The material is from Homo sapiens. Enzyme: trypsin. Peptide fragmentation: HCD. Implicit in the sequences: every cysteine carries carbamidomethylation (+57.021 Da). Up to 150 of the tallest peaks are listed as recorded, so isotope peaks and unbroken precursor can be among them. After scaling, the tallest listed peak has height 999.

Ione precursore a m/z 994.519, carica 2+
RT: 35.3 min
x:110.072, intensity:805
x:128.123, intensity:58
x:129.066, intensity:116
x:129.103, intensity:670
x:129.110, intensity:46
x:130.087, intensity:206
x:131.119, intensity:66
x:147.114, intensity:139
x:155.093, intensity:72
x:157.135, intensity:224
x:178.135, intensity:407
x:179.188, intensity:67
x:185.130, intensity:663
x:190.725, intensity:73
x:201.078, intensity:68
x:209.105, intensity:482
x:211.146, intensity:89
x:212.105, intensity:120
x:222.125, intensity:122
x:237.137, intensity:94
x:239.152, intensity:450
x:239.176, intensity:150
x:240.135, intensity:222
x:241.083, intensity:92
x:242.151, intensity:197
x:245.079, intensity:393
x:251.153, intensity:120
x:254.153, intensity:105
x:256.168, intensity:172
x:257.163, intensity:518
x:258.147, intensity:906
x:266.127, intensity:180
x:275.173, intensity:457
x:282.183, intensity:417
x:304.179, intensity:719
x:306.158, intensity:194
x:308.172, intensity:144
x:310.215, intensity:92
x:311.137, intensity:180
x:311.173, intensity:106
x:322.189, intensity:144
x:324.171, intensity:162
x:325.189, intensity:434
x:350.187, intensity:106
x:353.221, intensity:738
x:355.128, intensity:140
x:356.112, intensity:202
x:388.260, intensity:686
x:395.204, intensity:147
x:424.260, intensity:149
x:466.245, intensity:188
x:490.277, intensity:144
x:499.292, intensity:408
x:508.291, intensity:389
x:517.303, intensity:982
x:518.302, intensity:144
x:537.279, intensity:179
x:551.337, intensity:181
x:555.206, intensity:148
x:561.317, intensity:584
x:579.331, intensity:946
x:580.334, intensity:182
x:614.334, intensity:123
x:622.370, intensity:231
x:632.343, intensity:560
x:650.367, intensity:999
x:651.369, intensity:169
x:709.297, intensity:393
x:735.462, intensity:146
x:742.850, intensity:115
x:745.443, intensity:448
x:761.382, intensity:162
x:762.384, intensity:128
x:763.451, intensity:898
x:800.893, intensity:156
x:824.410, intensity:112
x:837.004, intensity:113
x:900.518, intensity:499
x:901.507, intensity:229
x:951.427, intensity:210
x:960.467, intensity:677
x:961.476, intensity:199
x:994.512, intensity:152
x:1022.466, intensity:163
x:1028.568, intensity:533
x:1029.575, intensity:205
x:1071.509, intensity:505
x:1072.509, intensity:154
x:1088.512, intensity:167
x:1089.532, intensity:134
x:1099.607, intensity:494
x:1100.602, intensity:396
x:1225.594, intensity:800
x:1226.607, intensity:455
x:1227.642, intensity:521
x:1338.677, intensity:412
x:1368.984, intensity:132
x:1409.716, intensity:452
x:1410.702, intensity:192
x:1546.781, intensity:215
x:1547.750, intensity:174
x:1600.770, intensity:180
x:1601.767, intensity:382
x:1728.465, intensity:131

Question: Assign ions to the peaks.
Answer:
y1 +K	147.114
y2 +Q	275.173
y3 +L	388.260
y4 +E	517.303
y6 +ED	761.382
y8 +AQ	960.467
y9 +Q	1088.512
y10 +H	1225.594
y11 +L	1338.677
y12 +A	1409.716
y13 +H	1546.781
b2 +LA	185.130
b3 +A	256.168
b6 +SVH	579.331
b7 +A	650.367
b8 +L	763.451
b9 +H	900.518
b10 +Q	1028.568
b11 +A	1099.607
b12 2+ +Q	614.334
b15 +EDE	1600.770
b15 2+	800.893
y1-H2O	129.103
y1-NH3	130.087
y2-H2O	257.163
y2-NH3	258.147
y4-H2O	499.292
y9-NH3	1071.509
b4-H2O	325.189
b5-H2O	424.260
b6-H2O	561.317
b8-H2O	745.443
a2	157.135
a6	551.337
a7	622.370
a8	735.462
int. HA	209.105
int. VH	237.137
int. LQ	242.151
int. ED	245.079
int. LH	251.153
int. HQ	266.127
int. SVH-H2O	306.158
int. VHA	308.172
int. HAL	322.189
int. SVH	324.171
int. ASVH	395.204
H immonium	110.072
y4 iso1	518.302
b6 iso1	580.334
b7 iso1	651.369
y6 iso1	762.384
y8 iso1	961.476
b10 iso1	1029.575
y9-NH3 iso1	1072.509
b11 iso1	1100.602
y10 iso1	1226.607

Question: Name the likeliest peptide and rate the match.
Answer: LAASVHALHQAQEDELQK
Assignment confidence: almost certain, 99%

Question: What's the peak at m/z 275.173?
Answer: m/z 275.173 is due to y2, that is, the last 2 residues (QK), charge 1+.